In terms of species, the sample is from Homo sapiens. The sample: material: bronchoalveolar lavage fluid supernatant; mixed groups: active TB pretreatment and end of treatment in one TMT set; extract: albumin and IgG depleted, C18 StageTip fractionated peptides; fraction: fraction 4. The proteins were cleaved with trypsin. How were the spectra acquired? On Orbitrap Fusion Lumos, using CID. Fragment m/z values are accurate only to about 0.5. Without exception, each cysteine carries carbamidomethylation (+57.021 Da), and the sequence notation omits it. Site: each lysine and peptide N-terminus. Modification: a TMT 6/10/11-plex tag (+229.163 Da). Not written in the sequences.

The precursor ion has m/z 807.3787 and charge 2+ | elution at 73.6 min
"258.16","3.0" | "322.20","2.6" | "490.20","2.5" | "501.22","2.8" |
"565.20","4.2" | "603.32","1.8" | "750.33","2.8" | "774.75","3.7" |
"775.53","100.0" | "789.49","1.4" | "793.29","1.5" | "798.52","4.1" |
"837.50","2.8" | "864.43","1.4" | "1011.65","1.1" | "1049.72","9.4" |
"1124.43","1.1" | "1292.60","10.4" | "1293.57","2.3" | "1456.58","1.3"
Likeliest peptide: MELFSPDQDM[Oxidation]R (99%)
Molecular formula: C65[13C]4H109N16[15N]O23S2
Monoisotopic mass: 1612.7428 Da
Precursor mass error: +0.0 ppm
Share of listed intensity explained: 27%
Bond coverage: 6 of 10
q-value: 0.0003
From protein: Uteroglobin (SCGB1A1, P11684)
Taxon: Homo sapiens
Termini: one end was not made by the enzyme
Stretches of unproven order: M1-E2, P6-D7, Q8-D9, M10-R11
Peaks accounted for:
  322.20 y2
  565.20 y4
  490.20 b2
  603.32 b3
  750.33 b4
  837.50 b5
  1049.72 b7
  1292.60 b9
  798.52 prec-H2O(2+)
  1293.57 b9 isotope